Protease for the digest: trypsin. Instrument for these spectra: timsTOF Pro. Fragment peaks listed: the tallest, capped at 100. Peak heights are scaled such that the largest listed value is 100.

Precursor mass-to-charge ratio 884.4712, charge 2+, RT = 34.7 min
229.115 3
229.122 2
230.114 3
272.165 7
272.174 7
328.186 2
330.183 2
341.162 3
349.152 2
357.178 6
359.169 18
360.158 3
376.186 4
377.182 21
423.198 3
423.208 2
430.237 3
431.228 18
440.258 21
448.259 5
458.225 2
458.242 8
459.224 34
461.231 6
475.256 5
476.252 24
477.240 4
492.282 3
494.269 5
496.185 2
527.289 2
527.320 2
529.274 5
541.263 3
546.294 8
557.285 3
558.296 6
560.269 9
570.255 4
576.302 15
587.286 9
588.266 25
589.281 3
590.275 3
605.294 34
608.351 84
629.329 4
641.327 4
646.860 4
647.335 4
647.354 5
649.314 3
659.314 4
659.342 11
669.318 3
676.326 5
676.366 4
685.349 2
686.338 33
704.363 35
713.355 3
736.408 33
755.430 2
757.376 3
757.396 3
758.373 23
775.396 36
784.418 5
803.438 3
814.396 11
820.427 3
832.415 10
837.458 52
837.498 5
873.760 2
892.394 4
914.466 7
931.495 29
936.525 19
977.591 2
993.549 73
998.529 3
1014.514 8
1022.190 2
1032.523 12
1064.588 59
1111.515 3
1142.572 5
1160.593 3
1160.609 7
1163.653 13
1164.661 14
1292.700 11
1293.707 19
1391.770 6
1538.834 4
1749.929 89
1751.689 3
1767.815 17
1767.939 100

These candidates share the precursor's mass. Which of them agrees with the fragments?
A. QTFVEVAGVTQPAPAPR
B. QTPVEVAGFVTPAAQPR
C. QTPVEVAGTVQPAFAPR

Best fit: A
Tally of matched b and y ions: 23 for A, 4 for B and 4 for C.

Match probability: 0.99
Peaks accounted for:
272.174,y2
440.258,y4
608.351,y6
736.408,y7
837.458,y8
936.525,y9
993.549,y10
1064.588,y11
1163.653,y12
1292.700,y13
646.860,y13(2+)
1391.770,y14
1538.834,y15
230.114,b2
377.182,b3
476.252,b4
605.294,b5
704.363,b6
775.396,b7
832.415,b8
931.495,b9
1032.523,b10
1160.593,b11
494.269,y5-NH3
359.169,b3-H2O
360.158,b3-NH3
458.242,b4-H2O
459.224,b4-NH3
587.286,b5-H2O
588.266,b5-NH3
757.396,b7-H2O
758.373,b7-NH3
914.466,b9-NH3
1014.514,b10-H2O
1142.572,b11-H2O
448.259,a4
676.366,a6
1767.939,parent
328.186,int. VEV
357.178,int. EVAG
376.186,int. FVE
475.256,int. FVEV
1164.661,y12 M+1